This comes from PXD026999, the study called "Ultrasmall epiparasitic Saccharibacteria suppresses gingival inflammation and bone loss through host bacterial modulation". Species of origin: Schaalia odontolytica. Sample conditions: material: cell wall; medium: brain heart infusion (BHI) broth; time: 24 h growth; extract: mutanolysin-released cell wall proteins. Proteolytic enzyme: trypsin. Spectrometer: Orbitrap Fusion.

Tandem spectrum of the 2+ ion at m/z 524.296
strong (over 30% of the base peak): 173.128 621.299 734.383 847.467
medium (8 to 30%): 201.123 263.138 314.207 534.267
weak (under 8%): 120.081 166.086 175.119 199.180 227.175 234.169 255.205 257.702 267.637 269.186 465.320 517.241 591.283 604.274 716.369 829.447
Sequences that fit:
#1 TVLISPFDR (99%)
PTMs: none
Monoisotopic mass: 1046.5760 Da
Share of listed intensity explained: 89%
Bonds covered: 5 of 8
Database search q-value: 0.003
Source protein: Ribosome-recycling factor (frr, A0A6N2U070)
Protein positions: 64-72
Protein's organism: Schaalia odontolytica
Residues the ladder does not order: T1-V2, P6-D8
Fragment assignments: Imm-F 120.081, a_2+ 173.128, y_1+ 175.119, int. LI-CO 199.180, b_2+ 201.123, int. LI 227.175, y_4++ 267.637, b_3+ 314.207, y_4-NH3+ 517.241, y_4+ 534.267, y_5-NH3+ 604.274, y_5+ 621.299, y_6-H2O+ 716.369, y_6+ 734.383, y_7+ 847.467